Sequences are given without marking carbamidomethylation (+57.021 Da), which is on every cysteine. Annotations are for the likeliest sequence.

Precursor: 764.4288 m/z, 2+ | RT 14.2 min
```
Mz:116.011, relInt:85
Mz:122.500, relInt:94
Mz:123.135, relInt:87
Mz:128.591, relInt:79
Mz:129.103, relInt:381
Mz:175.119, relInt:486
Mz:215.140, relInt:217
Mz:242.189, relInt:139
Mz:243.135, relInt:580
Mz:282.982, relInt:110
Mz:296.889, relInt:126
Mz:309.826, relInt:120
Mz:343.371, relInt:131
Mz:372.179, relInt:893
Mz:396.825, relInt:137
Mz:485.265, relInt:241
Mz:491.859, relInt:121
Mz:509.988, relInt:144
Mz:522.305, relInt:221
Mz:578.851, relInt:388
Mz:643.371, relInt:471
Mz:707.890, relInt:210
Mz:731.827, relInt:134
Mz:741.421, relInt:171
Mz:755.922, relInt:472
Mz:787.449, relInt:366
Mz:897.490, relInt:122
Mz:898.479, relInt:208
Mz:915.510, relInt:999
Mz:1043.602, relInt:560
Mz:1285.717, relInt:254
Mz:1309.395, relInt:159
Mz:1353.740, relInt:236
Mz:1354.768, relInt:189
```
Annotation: 175.12 y1 | 787.45 y6 | 915.51 y7 | 1043.60 y8 | 522.31 y8^2+ | 578.85 y9^2+ | 1285.72 y10 | 643.37 y10^2+ | 707.89 y11^2+ | 243.14 b2 | 372.18 b3 | 485.27 b4 | 741.42 b6 | 1353.74 b11 | 897.49 y7-H2O | 898.48 y7-NH3 | 215.14 a2 | 755.92 precursor-NH3^2+ | 242.19 LK internal
Hits:
* LEELKQQQKLDR	99%
Theoretical neutral mass: 1526.8417 Da
Precursor mass error: +0.9 ppm
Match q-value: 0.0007
From protein: Guanine nucleotide-binding protein-like 3 (GNL3, Q9BVP2)
Location: 71-82
Species: Homo sapiens
Neutral mass: 1526.843 Da

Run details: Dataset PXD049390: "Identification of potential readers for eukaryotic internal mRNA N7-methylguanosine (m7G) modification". Taxon: Homo sapiens. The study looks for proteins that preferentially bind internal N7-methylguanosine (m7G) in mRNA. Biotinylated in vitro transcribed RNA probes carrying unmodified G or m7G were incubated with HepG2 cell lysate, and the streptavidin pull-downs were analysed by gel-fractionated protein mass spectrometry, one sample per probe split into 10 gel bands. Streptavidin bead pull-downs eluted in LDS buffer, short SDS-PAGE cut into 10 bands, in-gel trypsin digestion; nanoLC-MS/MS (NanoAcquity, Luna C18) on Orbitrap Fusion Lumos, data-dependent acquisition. Sample details: strain: HepG2; material: cell lysate; extract: biotinylated RNA probe streptavidin pull-down; fraction: gel band 04. Digestion: trypsin. Instrument = Orbitrap Fusion Lumos.